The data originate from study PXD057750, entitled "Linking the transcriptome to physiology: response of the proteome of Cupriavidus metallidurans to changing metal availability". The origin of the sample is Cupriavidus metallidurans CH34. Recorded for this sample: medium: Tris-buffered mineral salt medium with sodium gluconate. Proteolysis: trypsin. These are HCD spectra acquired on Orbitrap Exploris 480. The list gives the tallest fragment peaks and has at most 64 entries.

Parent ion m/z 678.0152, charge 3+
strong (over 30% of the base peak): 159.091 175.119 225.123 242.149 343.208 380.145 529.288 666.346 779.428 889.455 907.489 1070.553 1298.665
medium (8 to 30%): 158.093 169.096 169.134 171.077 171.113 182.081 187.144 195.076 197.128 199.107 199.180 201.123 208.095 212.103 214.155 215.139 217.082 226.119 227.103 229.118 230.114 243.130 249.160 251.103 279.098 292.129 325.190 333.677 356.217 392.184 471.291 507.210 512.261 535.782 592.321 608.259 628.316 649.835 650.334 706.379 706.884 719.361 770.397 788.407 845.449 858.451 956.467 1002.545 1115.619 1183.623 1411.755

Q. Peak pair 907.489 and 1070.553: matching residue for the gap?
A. The separation is 163.064, consistent with tyrosine (Y) at residue mass 163.063.

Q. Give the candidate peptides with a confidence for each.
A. LQTDYIDLYQIHWPAR (99%)

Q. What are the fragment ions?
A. y1 = 175.119 | y3 = 343.208 | y4 = 529.288 | y5 = 666.346 | y5²⁺ = 333.677 | y6 = 779.428 | y7 = 907.489 | y8 = 1070.553 | y8²⁺ = 535.782 | y9²⁺ = 592.321 | y10 = 1298.665 | y10²⁺ = 649.835 | y11 = 1411.755 | y11²⁺ = 706.379 | b2 = 242.149 | y1-NH3 = 158.093 | y4-NH3 = 512.261 | b2-NH3 = 225.123 | b3-H2O = 325.190 | a2 = 214.155 | internal PA = 169.096 | internal ID-CO = 201.123 | internal QT-H2O = 212.103 | internal TD = 217.082 | internal ID = 229.118 | internal QT = 230.114 | internal DY-CO = 251.103 | internal DY = 279.098 | internal YQ = 292.129 | internal TDY = 380.145 | internal DYI = 392.184 | internal DYID = 507.210 | Imm-W = 159.091 | y10²⁺ isotope = 650.334 | y11²⁺ isotope = 706.884

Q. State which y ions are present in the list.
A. y1, y3, y4, y5, y6, y7, y8, y9, y10 and y11.